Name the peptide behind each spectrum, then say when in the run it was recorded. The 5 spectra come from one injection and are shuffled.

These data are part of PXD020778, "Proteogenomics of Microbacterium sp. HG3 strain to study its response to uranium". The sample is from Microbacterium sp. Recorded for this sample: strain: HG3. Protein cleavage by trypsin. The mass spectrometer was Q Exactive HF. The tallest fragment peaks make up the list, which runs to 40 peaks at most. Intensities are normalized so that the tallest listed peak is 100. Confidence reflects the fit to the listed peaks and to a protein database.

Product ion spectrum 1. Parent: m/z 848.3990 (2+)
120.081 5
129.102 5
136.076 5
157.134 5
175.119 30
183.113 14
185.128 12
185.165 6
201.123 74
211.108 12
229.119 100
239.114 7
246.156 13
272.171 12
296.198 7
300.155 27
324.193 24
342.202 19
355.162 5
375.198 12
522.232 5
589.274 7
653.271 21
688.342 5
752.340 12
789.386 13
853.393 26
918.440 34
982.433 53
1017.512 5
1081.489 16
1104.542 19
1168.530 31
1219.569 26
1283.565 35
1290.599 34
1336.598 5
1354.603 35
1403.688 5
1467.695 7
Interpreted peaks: 175.119 is y1+ +R, 375.198 is y3+ +AE, 522.232 is y4+ +M(+15.99), 653.271 is y5+ +M, 752.340 is y6+ +V, 853.393 is y7+ +T, 982.433 is y8+ +E, 1081.489 is y9+ +V, 1168.530 is y10+ +S, 1283.565 is y11+ +D, 1354.603 is y12+ +A, 1467.695 is y13+ +I, 229.119 is b2+ +EV, 342.202 is b3+ +I, 589.274 is y5-CH4SO+, 688.342 is y6-CH4SO+, 918.440 is y8-CH4SO+, 1104.542 is y10-CH4SO+, 1219.569 is y11-CH4SO+, 1290.599 is y12-CH4SO+, 1336.598 is y12-H2O+, 1403.688 is y13-CH4SO+, 211.108 is b2-H2O+, 324.193 is b3-H2O+, 201.123 is a2+, 157.134 is internal IA-CO, 185.128 is internal IA, 300.155 is internal IAD
Hits:
#1 EVIADSVETVMM(+15.99)AER | 0.95
Retention time: 76.9 min

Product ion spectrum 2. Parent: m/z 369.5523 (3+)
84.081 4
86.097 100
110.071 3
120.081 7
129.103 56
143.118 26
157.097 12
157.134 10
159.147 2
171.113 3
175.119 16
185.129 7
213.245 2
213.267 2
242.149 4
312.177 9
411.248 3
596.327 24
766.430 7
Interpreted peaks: 175.119 is y1+ +R, 312.177 is y2+ +H, 411.248 is y3+ +V, 596.327 is y5+ +GQ, 766.430 is y7+ +GI, 157.097 is b2+ +GV, 129.103 is a2+, 143.118 is internal GI-CO, 157.134 is internal IA-CO, 171.113 is internal GI, 185.129 is internal IA, 242.149 is internal IAG, 86.097 is immonium L/I, 110.071 is immonium H
Hits:
#1 GVIAGIGQVHR | 0.99
Retention time: 23.0 min

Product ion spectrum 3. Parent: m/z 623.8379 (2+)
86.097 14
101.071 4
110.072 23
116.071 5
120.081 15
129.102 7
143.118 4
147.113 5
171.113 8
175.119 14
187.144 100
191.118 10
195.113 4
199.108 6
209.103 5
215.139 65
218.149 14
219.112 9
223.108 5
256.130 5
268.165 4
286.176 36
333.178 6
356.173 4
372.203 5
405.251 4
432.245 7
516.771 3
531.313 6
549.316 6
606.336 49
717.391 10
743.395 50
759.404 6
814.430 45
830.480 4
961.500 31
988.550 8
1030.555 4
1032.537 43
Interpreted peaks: 175.119 is y1+ +R, 549.316 is y4+ +FNI, 606.336 is y5+ +G, 743.395 is y6+ +H, 372.203 is y6++, 814.430 is y7+ +A, 961.500 is y8+ +F, 1032.537 is y9+ +A, 516.771 is y9++, 215.139 is b2+ +TL, 286.176 is b3+ +A, 268.165 is b3-H2O+, 187.144 is a2+, 191.118 is internal AF-CO, 209.103 is internal AH, 219.112 is internal AF, 356.173 is internal FAH, 86.097 is immonium L/I, 110.072 is immonium H, 120.081 is immonium F
Hits:
#1 TLAFAHGFNIR | 0.99
Retention time: 50.5 min

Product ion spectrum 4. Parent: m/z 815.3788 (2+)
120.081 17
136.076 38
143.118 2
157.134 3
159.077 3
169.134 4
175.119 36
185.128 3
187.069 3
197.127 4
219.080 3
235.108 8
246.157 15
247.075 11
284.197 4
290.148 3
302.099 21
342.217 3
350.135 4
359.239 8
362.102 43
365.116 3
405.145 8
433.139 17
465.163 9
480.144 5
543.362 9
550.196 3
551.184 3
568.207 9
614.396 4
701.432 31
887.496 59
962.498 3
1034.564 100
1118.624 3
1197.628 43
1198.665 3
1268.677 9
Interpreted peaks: 175.119 is y1+ +R, 246.157 is y2+ +A, 359.239 is y3+ +L, 543.362 is y5+ +AL, 614.396 is y6+ +A, 701.432 is y7+ +S, 887.496 is y9+ +AD, 1034.564 is y10+ +F, 1197.628 is y11+ +Y, 247.075 is b2+ +MD, 362.102 is b3+ +D, 433.139 is b4+ +A, 342.217 is y3-NH3+, 219.080 is a2+, 405.145 is a4+, 157.134 is internal AL-CO, 159.077 is internal SA, 185.128 is internal AL, 235.108 is internal AY, 302.099 is internal DDA, 350.135 is internal DAY, 465.163 is internal DDAY, 120.081 is immonium F, 136.076 is immonium Y
Hits:
#1 MDDAYFADSAALLAR | 0.90
Retention time: 87.7 min

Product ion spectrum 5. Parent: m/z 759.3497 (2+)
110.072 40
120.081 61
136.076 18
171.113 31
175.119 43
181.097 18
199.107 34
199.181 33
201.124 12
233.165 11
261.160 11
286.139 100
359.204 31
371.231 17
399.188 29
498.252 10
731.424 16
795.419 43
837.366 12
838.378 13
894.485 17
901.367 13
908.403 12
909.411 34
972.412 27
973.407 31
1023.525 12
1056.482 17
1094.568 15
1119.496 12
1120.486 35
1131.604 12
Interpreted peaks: 175.119 is y1+ +R, 901.367 is y7+, 972.412 is y8+ +A, 1119.496 is y9+ +F, 171.113 is b2+ +IG, 286.139 is b3+ +D, 120.081 is immonium F, 973.407 is y8+ 13C
Hits:
#1 IGDLFASFM(+15.99)DTER | 0.99
Probably co-isolated: LLPTAEVGFLGM(+15.99)VR (2+), giving 795.419 is y7+, 894.485 is y8+, 1023.525 is y9+, 1094.568 is y10+
Retention time: 82.2 min